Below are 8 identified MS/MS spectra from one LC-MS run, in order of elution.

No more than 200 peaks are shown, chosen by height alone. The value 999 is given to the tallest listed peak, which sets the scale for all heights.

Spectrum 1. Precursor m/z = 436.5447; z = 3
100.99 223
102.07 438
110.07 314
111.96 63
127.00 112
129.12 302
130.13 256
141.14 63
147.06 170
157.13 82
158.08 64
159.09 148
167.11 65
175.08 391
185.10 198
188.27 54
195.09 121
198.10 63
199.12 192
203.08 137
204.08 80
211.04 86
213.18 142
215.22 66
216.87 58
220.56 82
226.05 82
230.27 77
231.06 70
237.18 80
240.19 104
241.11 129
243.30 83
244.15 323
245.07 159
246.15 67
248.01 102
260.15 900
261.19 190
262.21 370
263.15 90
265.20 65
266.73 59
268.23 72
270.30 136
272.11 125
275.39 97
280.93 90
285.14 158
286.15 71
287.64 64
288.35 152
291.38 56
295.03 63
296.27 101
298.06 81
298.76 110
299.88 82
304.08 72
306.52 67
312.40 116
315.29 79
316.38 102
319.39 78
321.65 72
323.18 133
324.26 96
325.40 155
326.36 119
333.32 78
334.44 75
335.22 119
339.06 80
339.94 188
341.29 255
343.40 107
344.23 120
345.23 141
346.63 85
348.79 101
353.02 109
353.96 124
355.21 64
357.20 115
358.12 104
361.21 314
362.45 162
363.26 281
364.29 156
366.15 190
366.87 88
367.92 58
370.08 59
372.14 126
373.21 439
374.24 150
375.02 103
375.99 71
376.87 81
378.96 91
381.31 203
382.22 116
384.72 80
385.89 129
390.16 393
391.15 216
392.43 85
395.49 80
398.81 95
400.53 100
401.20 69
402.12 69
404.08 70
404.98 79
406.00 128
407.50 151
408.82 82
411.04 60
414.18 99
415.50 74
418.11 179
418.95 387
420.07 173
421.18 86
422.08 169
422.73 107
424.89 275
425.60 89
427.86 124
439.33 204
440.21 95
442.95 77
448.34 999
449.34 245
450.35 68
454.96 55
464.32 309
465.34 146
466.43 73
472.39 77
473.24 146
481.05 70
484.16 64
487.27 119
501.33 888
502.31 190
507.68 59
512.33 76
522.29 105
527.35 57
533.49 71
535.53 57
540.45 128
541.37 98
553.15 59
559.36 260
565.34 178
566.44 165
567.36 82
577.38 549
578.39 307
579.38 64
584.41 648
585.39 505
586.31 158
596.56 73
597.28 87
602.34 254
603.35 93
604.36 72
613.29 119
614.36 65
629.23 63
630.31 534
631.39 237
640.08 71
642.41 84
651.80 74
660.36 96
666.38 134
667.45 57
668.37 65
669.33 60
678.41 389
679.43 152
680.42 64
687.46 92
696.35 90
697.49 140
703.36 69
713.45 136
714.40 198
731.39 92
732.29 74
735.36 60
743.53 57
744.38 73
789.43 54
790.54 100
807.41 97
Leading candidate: RSEQETESVSR
Assignment confidence: 99%
Could also be: none
Ions assigned:
| m/z | ion |
|---|---|
| 448.34 | y4 |
| 501.33 | b4 |
| 577.38 | y5 |
| 630.31 | b5 |
| 373.21 | b3 |
| 175.08 | y1 |
| 678.41 | y6 |
| 262.21 | y2 |
| 244.15 | b2 |
| 361.21 | y3 |
| 129.12 | a1 |
| 449.34 | y4 isotope |
| 631.39 | b5 isotope |
| 502.31 | b4 isotope |
| 339.94 | y6^2+ |
| 679.43 | y6 isotope |
| 374.24 | b3 isotope |
| 345.23 | a3 |
| 807.41 | y7 |
| 731.39 | b6 |
| 355.21 | b3-H2O |

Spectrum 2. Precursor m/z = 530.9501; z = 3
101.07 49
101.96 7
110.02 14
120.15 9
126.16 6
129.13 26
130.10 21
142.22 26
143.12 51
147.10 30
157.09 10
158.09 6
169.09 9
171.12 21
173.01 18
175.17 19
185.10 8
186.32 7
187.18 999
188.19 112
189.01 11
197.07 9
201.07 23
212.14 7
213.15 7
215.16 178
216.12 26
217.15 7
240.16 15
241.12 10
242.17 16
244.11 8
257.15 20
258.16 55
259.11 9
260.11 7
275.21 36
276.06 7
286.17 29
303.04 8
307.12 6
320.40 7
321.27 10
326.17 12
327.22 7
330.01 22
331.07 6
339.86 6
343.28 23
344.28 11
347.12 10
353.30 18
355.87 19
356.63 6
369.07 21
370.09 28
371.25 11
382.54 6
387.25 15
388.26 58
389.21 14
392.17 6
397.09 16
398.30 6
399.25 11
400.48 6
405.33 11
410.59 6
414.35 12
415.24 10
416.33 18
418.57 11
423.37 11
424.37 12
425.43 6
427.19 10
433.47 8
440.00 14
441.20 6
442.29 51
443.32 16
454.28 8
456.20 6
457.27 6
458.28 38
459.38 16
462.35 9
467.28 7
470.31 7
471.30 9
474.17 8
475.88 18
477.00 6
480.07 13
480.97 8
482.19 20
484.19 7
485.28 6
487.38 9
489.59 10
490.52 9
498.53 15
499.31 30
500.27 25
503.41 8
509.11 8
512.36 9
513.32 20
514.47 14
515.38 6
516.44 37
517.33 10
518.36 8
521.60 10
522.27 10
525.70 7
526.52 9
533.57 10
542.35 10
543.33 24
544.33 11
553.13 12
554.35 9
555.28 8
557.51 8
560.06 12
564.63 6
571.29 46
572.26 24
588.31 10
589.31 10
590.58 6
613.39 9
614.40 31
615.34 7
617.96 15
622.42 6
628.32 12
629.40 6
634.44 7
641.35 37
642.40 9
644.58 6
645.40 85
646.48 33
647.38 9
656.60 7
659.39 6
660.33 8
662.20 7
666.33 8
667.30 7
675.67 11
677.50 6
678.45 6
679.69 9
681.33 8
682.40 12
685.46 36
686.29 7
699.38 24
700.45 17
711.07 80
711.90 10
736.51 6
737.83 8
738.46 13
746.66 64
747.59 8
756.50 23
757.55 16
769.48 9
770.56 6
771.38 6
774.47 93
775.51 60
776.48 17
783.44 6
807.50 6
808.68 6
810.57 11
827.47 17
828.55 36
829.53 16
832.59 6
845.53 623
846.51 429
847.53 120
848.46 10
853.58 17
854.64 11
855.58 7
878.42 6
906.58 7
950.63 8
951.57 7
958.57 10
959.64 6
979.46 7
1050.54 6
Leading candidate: VAADRQPPAAGDVPAR
Assignment confidence: 90%
Could also be: none
Ions assigned:
| m/z | ion |
|---|---|
| 711.07 | y14^2+ |
| 746.66 | y15^2+ |
| 442.29 | y4 |
| 143.12 | a2 |
| 641.35 | b6 |
| 685.46 | y7 |
| 614.40 | y6 |
| 756.50 | y8 |
| 343.28 | y3 |
| 171.12 | b2 |
| 257.15 | b5^2+ |
| 443.32 | y4 isotope |
| 642.40 | b6 isotope |
| 615.34 | y6 isotope |
| 686.29 | y7 isotope |

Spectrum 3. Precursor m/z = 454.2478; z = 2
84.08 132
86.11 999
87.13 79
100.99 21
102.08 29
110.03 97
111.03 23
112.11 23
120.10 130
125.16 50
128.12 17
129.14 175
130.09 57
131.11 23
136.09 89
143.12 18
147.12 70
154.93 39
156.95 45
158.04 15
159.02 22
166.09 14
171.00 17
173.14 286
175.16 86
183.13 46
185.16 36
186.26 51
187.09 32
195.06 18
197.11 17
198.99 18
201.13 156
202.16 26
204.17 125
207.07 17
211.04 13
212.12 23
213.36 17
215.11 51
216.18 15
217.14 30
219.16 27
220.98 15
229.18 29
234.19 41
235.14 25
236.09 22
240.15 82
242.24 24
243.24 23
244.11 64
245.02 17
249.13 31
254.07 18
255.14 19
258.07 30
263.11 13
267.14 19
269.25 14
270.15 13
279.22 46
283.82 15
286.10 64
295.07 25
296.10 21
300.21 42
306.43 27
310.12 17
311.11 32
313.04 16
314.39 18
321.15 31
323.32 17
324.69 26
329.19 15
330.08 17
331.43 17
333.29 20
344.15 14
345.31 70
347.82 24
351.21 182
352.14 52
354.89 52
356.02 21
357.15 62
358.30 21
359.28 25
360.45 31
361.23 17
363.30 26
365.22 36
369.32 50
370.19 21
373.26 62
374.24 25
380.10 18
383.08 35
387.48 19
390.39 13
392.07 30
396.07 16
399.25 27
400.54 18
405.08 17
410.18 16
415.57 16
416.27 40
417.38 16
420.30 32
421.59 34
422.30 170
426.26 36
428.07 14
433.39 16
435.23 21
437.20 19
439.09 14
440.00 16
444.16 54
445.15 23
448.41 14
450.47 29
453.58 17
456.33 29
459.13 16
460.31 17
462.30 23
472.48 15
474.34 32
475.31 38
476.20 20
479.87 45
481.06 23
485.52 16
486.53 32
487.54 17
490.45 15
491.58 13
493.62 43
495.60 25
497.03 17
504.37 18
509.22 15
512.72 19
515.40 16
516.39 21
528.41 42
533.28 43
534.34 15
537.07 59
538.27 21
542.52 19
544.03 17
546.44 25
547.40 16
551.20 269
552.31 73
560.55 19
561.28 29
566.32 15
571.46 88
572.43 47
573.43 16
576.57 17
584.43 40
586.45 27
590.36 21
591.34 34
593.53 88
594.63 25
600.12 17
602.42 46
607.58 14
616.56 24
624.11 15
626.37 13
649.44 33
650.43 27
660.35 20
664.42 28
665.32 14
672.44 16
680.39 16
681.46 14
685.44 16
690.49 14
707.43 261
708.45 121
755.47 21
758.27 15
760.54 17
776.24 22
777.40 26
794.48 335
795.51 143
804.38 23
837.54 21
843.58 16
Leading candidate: LSGVEAFGK
Assignment confidence: 99%
Could also be: none
Ions assigned:
| m/z | ion |
|---|---|
| 794.48 | y8 |
| 173.14 | a2 |
| 551.20 | y5 |
| 707.43 | y7 |
| 351.21 | y3 |
| 129.14 | y1-H2O |
| 422.30 | y4 |
| 201.13 | b2 |
| 795.51 | y8 isotope |
| 120.10 | imm F |
| 204.17 | y2 |
| 708.45 | y7 isotope |
| 240.15 | b3-H2O |
| 552.31 | y5 isotope |
| 147.12 | y1 |
| 357.15 | b4 |
| 352.14 | y3 isotope |
| 183.13 | b2-H2O |
| 533.28 | y5-H2O |
| 258.07 | b3 |
| 358.30 | b4 isotope |
| 534.34 | y5-H2O isotope |

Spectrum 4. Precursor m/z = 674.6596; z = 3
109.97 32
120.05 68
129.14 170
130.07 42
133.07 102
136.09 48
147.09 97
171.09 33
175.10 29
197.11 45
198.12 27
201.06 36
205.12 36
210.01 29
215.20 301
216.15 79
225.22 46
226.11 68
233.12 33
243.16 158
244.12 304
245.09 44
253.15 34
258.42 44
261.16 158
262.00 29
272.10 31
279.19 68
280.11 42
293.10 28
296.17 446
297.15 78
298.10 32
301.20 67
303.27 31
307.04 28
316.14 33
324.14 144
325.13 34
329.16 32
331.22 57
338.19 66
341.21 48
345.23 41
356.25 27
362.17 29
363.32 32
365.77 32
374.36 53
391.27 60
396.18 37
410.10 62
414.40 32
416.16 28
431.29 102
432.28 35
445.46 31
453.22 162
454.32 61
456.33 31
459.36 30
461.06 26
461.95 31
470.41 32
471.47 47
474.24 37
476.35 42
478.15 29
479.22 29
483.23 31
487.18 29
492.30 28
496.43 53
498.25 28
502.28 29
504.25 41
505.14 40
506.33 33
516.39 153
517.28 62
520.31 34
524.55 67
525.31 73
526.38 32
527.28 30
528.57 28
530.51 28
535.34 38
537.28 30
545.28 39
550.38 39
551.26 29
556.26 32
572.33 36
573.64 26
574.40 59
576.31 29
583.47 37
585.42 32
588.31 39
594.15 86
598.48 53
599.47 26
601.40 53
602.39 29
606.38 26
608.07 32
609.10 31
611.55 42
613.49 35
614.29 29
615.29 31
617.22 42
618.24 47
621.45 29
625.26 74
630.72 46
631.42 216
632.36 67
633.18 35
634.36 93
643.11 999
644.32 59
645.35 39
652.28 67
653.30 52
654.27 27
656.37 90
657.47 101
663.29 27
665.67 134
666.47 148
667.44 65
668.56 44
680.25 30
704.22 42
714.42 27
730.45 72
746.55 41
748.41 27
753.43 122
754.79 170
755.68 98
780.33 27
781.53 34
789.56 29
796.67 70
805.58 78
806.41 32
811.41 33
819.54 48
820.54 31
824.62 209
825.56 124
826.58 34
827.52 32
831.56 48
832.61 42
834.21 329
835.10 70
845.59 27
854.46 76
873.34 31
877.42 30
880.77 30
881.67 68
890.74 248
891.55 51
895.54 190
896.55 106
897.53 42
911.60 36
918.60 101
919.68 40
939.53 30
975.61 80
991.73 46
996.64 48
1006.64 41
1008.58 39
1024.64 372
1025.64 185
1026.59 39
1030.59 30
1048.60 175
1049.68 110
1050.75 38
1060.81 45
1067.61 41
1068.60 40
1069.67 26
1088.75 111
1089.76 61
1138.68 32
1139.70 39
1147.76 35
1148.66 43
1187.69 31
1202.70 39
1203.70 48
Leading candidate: EILGTC[Carbamidomethyl]NSVGC[Carbamidomethyl]TVDGKSPK
Assignment confidence: 99%
Could also be: none
Ions assigned:
| m/z | ion |
|---|---|
| 834.21 | y16^2+ |
| 244.12 | y2 |
| 215.20 | a2 |
| 890.74 | y17^2+ |
| 631.42 | y6 |
| 1048.60 | y10 |
| 754.79 | y14^2+ |
| 129.14 | y1-H2O |
| 243.16 | b2 |
| 516.39 | y5 |
| 1049.68 | y10 isotope |
| 147.09 | y1 |
| 656.37 | b6-H2O |
| 594.15 | y17^3+ |
| 730.45 | y7 |
| 632.36 | y6 isotope |
| 517.28 | y5 isotope |
| 331.22 | y3 |
| 831.56 | y8 |
| 459.36 | y4 |
| 356.25 | b3 |

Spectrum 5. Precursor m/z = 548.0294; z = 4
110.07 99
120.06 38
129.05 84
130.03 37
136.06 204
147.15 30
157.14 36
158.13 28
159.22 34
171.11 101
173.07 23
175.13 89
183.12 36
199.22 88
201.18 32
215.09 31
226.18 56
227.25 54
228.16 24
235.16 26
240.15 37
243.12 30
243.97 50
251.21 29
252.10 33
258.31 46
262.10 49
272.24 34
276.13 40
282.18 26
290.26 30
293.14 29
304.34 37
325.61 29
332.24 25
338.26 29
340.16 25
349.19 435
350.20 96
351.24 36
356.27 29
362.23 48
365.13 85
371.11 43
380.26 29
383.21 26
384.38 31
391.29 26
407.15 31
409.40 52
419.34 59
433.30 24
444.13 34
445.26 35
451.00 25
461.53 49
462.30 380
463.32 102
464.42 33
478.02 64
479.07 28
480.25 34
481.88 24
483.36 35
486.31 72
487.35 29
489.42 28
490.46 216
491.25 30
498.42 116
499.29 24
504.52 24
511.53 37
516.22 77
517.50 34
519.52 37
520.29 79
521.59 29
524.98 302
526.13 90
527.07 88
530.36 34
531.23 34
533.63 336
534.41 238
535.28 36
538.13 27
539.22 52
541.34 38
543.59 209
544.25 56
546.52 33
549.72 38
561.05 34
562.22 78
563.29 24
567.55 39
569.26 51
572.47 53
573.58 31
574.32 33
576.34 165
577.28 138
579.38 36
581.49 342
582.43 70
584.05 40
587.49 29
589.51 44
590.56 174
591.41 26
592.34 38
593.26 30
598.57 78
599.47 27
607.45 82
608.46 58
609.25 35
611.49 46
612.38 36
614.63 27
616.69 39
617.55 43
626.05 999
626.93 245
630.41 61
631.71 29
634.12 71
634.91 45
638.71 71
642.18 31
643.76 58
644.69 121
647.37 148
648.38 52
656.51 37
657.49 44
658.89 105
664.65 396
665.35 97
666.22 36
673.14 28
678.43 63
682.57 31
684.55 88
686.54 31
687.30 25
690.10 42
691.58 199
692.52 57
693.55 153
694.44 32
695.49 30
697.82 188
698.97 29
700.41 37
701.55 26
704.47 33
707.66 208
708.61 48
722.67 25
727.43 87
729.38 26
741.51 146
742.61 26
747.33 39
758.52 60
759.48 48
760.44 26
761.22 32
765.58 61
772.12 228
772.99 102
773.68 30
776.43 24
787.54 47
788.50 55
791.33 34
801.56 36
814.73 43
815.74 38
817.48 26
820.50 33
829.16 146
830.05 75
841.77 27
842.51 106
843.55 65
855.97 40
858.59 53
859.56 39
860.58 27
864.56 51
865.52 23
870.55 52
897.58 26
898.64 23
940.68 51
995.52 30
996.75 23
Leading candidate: RGVVEDSVHSIAYENALSSR
Assignment confidence: 99%
Could also be: none
Ions assigned:
| m/z | ion |
|---|---|
| 626.05 | b12^2+ |
| 349.19 | y3 |
| 462.30 | y4 |
| 581.49 | b11-H2O^2+ |
| 533.63 | b10^2+ or y5 |
| 524.98 | b10-H2O^2+ |
| 772.12 | b14^2+ |
| 490.46 | b9^2+ |
| 543.59 | parent-H2O^4+ |
| 707.66 | b13^2+ |
| 136.06 | imm Y |
| 590.56 | b11^2+ |
| 647.37 | y6 |
| 829.16 | b15^2+ |
| 842.51 | b8 |
| 463.32 | y4 isotope |
| 110.07 | imm H |
| 665.35 | y12-H2O^2+ |
| 350.20 | y3 isotope |
| 175.13 | y1 |
| 129.05 | a1 |
| 843.55 | b8 isotope |
| 648.38 | y6 isotope |
| 541.34 | b5 |
| 776.43 | y7 |

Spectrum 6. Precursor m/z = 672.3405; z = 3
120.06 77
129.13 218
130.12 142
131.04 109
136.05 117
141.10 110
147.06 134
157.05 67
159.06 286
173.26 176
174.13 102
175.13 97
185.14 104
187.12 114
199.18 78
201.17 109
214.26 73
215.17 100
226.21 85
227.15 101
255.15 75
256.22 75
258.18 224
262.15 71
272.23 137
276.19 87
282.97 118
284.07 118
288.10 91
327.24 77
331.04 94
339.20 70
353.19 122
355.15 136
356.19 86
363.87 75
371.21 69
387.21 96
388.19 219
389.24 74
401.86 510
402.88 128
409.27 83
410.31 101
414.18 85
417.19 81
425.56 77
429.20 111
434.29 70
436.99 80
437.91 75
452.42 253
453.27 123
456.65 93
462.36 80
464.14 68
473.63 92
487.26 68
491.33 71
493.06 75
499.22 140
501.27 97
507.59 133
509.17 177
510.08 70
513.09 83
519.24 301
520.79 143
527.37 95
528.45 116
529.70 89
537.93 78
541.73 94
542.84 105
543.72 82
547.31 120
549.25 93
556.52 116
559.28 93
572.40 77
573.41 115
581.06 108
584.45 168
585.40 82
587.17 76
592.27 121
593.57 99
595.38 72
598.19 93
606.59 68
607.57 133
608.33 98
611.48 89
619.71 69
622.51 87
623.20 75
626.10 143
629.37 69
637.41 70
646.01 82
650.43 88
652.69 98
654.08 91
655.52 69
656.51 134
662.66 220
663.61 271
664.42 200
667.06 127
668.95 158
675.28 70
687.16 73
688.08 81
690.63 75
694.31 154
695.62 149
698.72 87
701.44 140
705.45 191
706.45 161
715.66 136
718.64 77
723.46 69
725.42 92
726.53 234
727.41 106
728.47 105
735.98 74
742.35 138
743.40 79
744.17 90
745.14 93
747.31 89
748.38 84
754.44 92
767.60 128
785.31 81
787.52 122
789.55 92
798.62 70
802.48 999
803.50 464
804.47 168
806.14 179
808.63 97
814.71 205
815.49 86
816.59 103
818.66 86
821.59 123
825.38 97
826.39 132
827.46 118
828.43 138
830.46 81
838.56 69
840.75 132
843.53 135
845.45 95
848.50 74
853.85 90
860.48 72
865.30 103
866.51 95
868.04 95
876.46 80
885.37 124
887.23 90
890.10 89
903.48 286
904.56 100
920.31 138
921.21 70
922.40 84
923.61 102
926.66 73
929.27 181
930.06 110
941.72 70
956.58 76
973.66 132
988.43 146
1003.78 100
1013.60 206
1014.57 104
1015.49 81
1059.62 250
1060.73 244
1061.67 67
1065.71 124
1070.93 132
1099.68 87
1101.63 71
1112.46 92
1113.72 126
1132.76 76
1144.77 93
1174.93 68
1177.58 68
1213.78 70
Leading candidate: ASGGDPEKTIGVTPWGSVEK
Assignment confidence: 99%
Could also be: none
Ions assigned:
| m/z | ion |
|---|---|
| 802.48 | y7 |
| 401.86 | y7^2+ |
| 803.50 | y7 isotope |
| 519.24 | y5 |
| 903.48 | y8 |
| 1059.62 | y10 |
| 258.18 | y2-H2O |
| 388.19 | b5 |
| 129.13 | y1-H2O |
| 1013.60 | b11 |
| 814.71 | y15^2+ |
| 705.45 | y6 |
| 929.27 | y18^2+ |
| 701.44 | y13^2+ |
| 742.35 | b8 |
| 843.53 | b9 |
| 607.57 | b13^2+ |
| 826.39 | b9-NH3 |
| 141.10 | b2-H2O |
| 1014.57 | b11 isotope |
| 904.56 | y8 isotope |
| 825.38 | b9-H2O |
| 276.19 | y2 |
| 462.36 | y4 |
| 743.40 | b8 isotope |
| 956.58 | b10 |
| 255.15 | b4-H2O |
| 389.24 | b5 isotope |
| 1213.78 | b13 |
| 637.41 | y12^2+ |

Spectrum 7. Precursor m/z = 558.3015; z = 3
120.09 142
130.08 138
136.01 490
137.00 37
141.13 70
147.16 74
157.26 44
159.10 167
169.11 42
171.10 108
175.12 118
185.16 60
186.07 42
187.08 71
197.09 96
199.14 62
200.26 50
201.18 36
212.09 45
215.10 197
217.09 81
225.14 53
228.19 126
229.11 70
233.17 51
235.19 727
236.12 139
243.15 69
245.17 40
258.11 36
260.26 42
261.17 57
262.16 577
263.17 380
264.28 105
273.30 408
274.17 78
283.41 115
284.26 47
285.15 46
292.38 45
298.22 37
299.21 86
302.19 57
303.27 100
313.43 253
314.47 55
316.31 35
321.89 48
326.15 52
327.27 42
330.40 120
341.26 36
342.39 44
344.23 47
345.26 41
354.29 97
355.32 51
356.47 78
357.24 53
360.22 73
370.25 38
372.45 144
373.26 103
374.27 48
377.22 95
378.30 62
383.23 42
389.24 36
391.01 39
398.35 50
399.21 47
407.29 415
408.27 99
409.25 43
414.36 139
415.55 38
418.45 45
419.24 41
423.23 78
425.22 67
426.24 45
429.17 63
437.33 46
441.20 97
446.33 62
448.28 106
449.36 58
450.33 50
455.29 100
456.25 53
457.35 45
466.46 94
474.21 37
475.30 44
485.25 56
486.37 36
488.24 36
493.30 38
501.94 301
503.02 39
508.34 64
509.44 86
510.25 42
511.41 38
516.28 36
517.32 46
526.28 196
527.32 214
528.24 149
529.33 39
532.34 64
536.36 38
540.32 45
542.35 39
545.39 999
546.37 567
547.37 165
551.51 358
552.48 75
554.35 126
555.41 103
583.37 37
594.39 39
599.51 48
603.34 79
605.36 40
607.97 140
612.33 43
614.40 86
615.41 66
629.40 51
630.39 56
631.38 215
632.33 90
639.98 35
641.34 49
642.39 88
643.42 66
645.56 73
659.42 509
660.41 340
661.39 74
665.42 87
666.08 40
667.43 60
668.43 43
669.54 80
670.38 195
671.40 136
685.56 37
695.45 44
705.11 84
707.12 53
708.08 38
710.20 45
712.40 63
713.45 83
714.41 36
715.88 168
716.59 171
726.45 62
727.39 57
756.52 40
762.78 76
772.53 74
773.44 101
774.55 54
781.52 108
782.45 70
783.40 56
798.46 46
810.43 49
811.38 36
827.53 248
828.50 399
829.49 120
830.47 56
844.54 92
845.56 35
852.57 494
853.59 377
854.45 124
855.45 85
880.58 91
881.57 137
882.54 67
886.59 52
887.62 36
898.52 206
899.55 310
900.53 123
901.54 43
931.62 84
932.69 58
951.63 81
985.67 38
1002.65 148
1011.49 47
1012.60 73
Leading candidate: ELTDLVASQLQDGRK
Assignment confidence: 99%
Could also be: none
Ions assigned:
| m/z | ion |
|---|---|
| 551.51 | y10^2+ |
| 501.94 | y9^2+ |
| 215.10 | a2 |
| 715.88 | y13^2+ |
| 1002.65 | y9 |
| 607.97 | y11^2+ |
| 130.08 | y1-NH3 |
| 554.35 | b5-H2O |
| 303.27 | y2 |
| 441.20 | b4-H2O |
| 466.46 | y8^2+ |
| 844.54 | y7 |
| 665.42 | y12^2+ |
| 931.62 | y8 |
| 603.34 | y5 |
| 147.16 | y1 |
| 360.22 | y3 |
| 243.15 | b2 |
| 932.69 | y8 isotope |
| 344.23 | b3 |
| 475.30 | y4 |
| 845.56 | y7 isotope |

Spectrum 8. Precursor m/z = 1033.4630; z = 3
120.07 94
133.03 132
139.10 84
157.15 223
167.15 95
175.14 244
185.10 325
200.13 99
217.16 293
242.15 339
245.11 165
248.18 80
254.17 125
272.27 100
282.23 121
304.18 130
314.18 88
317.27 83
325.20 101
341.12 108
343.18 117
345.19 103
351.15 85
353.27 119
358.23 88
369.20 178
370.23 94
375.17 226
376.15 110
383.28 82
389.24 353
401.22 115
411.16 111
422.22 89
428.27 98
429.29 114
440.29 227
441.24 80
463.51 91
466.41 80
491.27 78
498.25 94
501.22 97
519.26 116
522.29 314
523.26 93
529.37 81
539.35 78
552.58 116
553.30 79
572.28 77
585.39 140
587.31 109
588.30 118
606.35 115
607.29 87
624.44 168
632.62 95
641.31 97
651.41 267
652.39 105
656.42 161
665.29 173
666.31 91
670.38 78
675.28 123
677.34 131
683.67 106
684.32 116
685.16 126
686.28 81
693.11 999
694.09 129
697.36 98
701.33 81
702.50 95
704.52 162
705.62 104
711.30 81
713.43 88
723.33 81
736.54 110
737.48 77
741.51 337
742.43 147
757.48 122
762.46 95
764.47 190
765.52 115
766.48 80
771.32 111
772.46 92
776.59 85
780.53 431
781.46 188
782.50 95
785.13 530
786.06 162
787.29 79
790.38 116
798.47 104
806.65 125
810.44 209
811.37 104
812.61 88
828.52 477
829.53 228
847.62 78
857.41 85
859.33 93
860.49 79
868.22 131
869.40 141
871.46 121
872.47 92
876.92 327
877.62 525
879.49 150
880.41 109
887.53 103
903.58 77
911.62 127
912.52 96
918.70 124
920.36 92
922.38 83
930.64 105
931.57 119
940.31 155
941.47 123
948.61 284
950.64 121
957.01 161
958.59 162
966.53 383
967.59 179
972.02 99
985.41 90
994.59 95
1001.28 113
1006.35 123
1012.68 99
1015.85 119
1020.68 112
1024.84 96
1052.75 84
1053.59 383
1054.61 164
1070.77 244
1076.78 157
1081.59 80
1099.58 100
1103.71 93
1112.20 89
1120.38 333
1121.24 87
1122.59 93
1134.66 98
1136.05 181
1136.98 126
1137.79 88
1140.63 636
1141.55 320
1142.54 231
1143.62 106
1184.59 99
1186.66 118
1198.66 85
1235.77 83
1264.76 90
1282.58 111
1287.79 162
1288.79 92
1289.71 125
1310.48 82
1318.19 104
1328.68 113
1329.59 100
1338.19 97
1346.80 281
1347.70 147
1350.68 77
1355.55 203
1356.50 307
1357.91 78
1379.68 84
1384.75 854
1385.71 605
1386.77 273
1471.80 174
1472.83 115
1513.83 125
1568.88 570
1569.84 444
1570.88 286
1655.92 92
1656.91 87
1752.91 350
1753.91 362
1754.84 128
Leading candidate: LQM[Oxidation]PPSASPSSSC[Carbamidomethyl]PSPSPFSSSVEEFAER
Assignment confidence: 99%
Could also be: none
Ions assigned:
| m/z | ion |
|---|---|
| 693.11 | y12^2+ |
| 1384.75 | y12 |
| 1140.63 | y10 |
| 1385.71 | y12 isotope |
| 1568.88 | y14 |
| 785.13 | y14^2+ |
| 828.52 | b8 or y15^2+ |
| 1569.84 | y14 isotope |
| 780.53 | y6 |
| 1053.59 | y9 |
| 966.53 | y8 |
| 1753.91 | y16 isotope |
| 389.24 | b3 |
| 1752.91 | y16 |
| 242.15 | b2 |
| 741.51 | b7 |
| 876.92 | y16^2+ |
| 1141.55 | y10 isotope |
| 522.29 | y4 |
| 651.41 | y5 |
| 175.14 | y1 |
| 810.44 | b8-H2O |
| 781.46 | y6 isotope |
| 1136.05 | y21^2+ |
| 967.59 | y8 isotope |
| 1471.80 | y13 |
| 1054.61 | y9 isotope |
| 957.01 | y17^2+ |
| 879.49 | y7 |
| 742.43 | b7 isotope |
| 304.18 | y2 |
| 1186.66 | b12 |
| 1472.83 | y13 isotope |
| 1328.68 | b13-H2O |
| 880.41 | y7 isotope |
| 811.37 | b8-H2O isotope |
| 1329.59 | b13-H2O isotope |
| 1099.58 | b11 |
| 762.46 | y6-H2O |
| 994.59 | b10-H2O |
| 1122.59 | y10-H2O |
| 523.26 | y4 isotope |
| 1655.92 | y15 |
| 713.43 | a7 or b14-H2O^2+ |
| 358.23 | y3-NH3 |
| 1656.91 | y15 isotope |
| 1081.59 | b11-H2O |
| 670.38 | b6 |

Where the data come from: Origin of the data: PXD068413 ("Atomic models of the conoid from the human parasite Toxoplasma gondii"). This sample is of Toxoplasma gondii origin. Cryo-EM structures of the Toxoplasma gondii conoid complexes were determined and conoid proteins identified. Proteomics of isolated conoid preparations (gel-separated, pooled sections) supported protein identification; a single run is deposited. Digestion protease: trypsin. For these measurements the instrument was Orbitrap Eclipse. Fragment masses are of low resolution, good to about 0.5 m/z.